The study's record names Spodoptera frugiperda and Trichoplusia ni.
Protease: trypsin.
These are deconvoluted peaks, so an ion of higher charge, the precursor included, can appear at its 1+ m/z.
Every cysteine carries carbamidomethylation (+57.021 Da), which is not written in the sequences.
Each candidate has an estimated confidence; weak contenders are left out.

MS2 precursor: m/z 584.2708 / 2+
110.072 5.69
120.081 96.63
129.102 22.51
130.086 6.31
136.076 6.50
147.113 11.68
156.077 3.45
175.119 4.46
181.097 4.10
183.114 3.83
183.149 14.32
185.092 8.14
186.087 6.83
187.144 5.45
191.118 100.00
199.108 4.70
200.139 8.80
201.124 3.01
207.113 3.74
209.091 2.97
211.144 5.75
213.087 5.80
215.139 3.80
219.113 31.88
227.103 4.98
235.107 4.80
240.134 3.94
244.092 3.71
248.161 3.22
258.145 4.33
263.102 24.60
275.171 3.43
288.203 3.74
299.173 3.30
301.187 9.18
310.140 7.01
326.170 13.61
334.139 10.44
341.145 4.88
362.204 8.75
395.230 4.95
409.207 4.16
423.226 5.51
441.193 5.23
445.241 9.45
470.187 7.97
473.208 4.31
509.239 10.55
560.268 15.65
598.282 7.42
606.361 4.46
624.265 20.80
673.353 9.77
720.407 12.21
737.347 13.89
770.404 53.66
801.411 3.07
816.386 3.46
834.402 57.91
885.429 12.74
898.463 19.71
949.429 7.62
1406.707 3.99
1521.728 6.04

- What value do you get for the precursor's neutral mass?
  1166.527 Da, i.e. (m/z − 1.00728) × 2.

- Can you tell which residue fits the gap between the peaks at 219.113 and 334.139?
  A gap of 115.026 fits aspartate (D), residue mass 115.027.

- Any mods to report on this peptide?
  Yes. Modification entry: oxidation on M7.

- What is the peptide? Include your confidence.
  AFDPLDM[Oxidation]SQK, probability 99%

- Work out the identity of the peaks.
  F immonium = 120.081 | y1-H2O = 129.102 | y1-NH3 = 130.086 | y1 = 147.113 | PL-CO internal = 183.149 | DP-CO internal = 185.092 | a2 = 191.118 | PL internal = 211.144 | DP internal = 213.087 | b2 = 219.113 | FD-CO internal = 235.107 | y2-NH3 = 258.145 | FD internal = 263.102 | y2 = 275.171 | DPL internal = 326.170 | b3 = 334.139 | y3 = 362.204 | y4-CH4SO = 445.241 | PLDM[Oxidation] internal = 473.208 | y4 = 509.239 | y5-CH4SO = 560.268 | y5 = 624.265 | y6-CH4SO = 673.353 | y6 = 737.347 | y7-CH4SO = 770.404 | y7-H2O = 816.386 | y7 = 834.402 | y8-CH4SO = 885.429 | y8 = 949.429